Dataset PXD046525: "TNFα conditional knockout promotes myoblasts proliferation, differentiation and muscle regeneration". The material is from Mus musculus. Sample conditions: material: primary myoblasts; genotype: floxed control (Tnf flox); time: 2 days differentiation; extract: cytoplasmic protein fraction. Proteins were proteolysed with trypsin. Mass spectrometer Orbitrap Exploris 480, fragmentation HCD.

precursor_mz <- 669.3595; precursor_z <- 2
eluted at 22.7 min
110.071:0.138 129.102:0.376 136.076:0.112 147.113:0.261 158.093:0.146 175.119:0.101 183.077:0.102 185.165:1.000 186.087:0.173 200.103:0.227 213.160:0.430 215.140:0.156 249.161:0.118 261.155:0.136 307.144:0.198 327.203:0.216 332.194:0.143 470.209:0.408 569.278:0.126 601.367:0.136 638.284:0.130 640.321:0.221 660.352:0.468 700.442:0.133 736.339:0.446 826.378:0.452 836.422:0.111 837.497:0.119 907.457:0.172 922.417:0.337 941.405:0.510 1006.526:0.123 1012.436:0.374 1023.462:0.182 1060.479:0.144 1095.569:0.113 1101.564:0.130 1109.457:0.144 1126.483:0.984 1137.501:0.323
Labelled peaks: 147.113 (y1), 261.155 (y2), 332.194 (y3), 601.367 (y6), 700.442 (y7), 837.497 (y8), 1095.569 (y10), 638.284 (b5), 836.422 (b7), 907.457 (b8), 1006.526 (b9), 129.102 (y1-H2O), 215.140 (a2), 660.352 (precursor-H2O²⁺), 110.071 (immonium H)
Best hit: ELEEHVVAVANK
Probability: 0.99
Modifications: none
Formula: C58H96N16O20
Monoisotopic mass: 1336.6987 Da
Precursor mass error: +4.3 ppm
Explained intensity: 26%
Backbone bonds with an ion: 9 of 11
Species: Mus musculus
Neutral mass: 1336.704 Da
Order not fixed by the main ion series: E1-L2
Looks chimeric with: LVNADGEAVYC(+57.02)K, charge 2, m/z 669.82; its peaks: 213.160 (b2), 307.144 (y2), 327.203 (b3), 470.209 (y3), 569.278 (y4), 826.378 (y7), 941.405 (y8), 1126.483 (y10)